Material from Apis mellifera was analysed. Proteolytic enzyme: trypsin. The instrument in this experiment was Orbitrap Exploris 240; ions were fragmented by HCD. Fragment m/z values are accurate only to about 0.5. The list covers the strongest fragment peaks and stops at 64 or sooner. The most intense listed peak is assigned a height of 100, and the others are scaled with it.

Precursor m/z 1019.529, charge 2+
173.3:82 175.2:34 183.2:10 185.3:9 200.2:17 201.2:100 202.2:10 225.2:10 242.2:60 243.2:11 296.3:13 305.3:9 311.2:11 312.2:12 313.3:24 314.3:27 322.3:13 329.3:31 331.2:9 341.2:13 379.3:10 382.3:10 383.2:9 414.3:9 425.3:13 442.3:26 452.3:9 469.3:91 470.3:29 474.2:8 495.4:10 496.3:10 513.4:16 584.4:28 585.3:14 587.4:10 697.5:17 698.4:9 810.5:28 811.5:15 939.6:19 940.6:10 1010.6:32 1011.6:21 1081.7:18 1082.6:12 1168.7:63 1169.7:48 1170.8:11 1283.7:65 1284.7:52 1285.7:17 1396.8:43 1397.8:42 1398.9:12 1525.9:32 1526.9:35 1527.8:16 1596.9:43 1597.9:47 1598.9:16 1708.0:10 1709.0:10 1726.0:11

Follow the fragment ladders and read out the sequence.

Precursor m/z = 1019.529, charge = 2+, neutral mass = 2037.043 Da.

Take water plus a proton (19.018) as the start and read the y series from the C-terminus:
y1 175.2: +156.2 = R
y2 322.3: +147.1 = F
y3 469.3: +147.0 = F
y4 584.4: +115.1 = D
y5 697.5: +113.1 = L/I
y6 810.5: +113.0 = L/I
y7 939.6: +129.1 = E
y9 1081.7: +142.1 = possibly A + A
y10 1168.7: +87.0 = S
y11 1283.7: +115.0 = D
y12 1396.8: +113.1 = L/I
y13 1525.9: +129.1 = E
y14 1596.9: +71.0 = A
The gap from the last y ion to the whole peptide (MH+) is 441.2, which corresponds to a gap (residues unknown)

b ions read from the N-terminal end; the starting point is a proton (1.007):
b2 201.2: +200.2 = a gap that fits A + E, or C + P, or L/I + S, or T + V (order open)
b3 314.3: +113.1 = L/I
b4 442.3: +128.0 = K/Q
b5 513.4: +71.1 = A

Combined: [200.2 Da]L(K/Q)AELDS[142.1 Da]ELLDFFR. These steps give only the mass of each gap. I and L are not distinguished.

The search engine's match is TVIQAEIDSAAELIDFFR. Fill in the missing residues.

200.2 Da is TV, whose residues add up to 200.116.
142.1 Da is AA, whose residues add up to 142.074.
Calculated mass 2037.042 Da; observed 2037.043 Da.

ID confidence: 0.99
What each peak is:
- a2+, 173.3
- y1+, 175.2
- b2-H2O+, 183.2
- b2+, 201.2
- b3-H2O+, 296.3
- y2-NH3+, 305.3
- b3+, 314.3
- y2+, 322.3
- a4+, 414.3
- b4-NH3+, 425.3
- b4+, 442.3
- y3-NH3+, 452.3
- y3+, 469.3
- y3+ M+1, 470.3
- b5-H2O+, 495.4
- b5-NH3+, 496.3
- b5+, 513.4
- y4+, 584.4
- y4+ M+1, 585.3
- y5+, 697.5
- y5+ M+1, 698.4
- y6+, 810.5
- y6+ M+1, 811.5
- y7+, 939.6
- y9+, 1081.7
- y10+, 1168.7
- y10+ M+1, 1169.7
- y11+, 1283.7
- y11+ M+1, 1284.7
- y12+, 1396.8
- y12+ M+1, 1397.8
- y13+, 1525.9
- y13+ M+1, 1526.9
- y14+, 1596.9
- y14+ M+1, 1597.9
- y15-NH3+, 1708.0
- y15-NH3+ M+1, 1709.0